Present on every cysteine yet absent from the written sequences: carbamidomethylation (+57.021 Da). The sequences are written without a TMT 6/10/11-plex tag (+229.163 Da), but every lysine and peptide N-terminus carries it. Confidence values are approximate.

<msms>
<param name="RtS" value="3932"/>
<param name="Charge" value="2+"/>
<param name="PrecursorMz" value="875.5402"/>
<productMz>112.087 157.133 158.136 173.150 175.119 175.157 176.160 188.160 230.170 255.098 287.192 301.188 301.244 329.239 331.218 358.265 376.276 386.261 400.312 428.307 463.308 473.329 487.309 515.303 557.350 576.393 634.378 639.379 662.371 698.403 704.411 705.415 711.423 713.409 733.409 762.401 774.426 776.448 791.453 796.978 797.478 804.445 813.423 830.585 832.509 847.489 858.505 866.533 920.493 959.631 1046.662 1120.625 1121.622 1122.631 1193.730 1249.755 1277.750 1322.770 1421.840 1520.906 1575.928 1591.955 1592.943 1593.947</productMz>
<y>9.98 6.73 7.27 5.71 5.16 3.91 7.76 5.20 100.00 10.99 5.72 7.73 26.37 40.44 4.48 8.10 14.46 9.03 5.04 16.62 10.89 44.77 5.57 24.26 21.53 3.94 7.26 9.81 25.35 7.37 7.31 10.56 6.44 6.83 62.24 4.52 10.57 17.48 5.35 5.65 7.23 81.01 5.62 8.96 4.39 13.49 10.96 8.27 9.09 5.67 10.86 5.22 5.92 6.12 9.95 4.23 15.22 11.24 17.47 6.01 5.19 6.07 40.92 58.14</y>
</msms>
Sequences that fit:
  VVEFSEKPK, probability 99%
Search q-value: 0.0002
From protein: Glucose-1-phosphate adenylyltransferase (glgC, Q31QN4)
Residues: 173-181
Organism: Synechococcus elongatus
Measured neutral mass: 1749.066 Da
Labelled peaks: 230.17 cleaved tag | 473.33 y2 | 329.24 b1 | 301.24 a1 | 557.35 b3 | 1421.84 y8 | 428.31 b2 | 1277.75 b7 | 376.28 y1 | 1322.77 y7 | 1046.66 y5 | 1193.73 y6 | 639.38 b7++ | 920.49 b6 | 830.59 y3 | 866.53 p-H2O++ | 358.27 y1-H2O | 711.42 y8++ | 959.63 y4 | 791.45 b5 | 400.31 a2 | 1249.76 a7

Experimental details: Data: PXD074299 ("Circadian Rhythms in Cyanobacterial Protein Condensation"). Source organism: Synechococcus elongatus PCC 7942 = FACHB-805. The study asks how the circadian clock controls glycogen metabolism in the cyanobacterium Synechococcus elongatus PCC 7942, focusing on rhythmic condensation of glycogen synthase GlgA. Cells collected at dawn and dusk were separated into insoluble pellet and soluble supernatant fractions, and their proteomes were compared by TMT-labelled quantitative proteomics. Experimental condition: strain: PCC 7942; time: dusk; extract: insoluble pellet fraction. Digestion protease: trypsin. Acquisition details: instrument Orbitrap Fusion Lumos, fragmentation HCD.